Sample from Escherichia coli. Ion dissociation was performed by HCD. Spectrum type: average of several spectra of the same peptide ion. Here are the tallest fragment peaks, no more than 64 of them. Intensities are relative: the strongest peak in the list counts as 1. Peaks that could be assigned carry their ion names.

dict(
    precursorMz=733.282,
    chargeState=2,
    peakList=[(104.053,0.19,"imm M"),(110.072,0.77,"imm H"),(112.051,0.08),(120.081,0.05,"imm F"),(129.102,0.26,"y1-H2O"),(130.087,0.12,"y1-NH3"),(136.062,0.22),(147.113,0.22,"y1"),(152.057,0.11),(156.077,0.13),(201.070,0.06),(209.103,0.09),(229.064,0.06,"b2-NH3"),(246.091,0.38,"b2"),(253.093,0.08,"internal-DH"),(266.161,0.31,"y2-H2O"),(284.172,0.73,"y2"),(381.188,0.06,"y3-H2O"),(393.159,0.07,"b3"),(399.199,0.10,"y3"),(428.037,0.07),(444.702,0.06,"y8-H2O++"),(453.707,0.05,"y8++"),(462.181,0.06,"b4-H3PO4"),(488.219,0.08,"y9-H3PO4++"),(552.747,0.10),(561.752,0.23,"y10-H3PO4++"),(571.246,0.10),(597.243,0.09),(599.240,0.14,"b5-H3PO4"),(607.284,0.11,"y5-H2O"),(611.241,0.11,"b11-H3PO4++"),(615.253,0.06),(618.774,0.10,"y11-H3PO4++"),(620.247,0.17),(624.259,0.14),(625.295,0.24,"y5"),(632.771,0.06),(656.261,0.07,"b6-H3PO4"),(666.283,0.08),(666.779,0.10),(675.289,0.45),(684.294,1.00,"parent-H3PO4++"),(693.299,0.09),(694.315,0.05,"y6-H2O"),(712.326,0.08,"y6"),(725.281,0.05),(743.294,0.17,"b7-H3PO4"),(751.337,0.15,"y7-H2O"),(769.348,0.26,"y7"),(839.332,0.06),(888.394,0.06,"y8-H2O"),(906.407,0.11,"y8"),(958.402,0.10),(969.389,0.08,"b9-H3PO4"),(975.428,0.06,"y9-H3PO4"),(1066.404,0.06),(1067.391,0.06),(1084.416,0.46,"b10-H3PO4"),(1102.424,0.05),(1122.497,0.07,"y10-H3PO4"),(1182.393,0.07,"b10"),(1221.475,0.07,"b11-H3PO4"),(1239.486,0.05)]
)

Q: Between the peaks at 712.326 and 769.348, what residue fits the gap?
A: Measured gap 57.022 versus residue mass 57.021: a match to glycine (G).

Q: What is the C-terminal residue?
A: That is lysine (K).

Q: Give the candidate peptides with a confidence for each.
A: MNFS[Phospho]HGSPEDHK [very high]

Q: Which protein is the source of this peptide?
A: Pyruvate kinase II (pykA, P21599), residues 37 to 48.

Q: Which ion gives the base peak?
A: Identity of m/z 684.294: parent-H3PO4++ - the whole peptide after loss of phosphoric acid.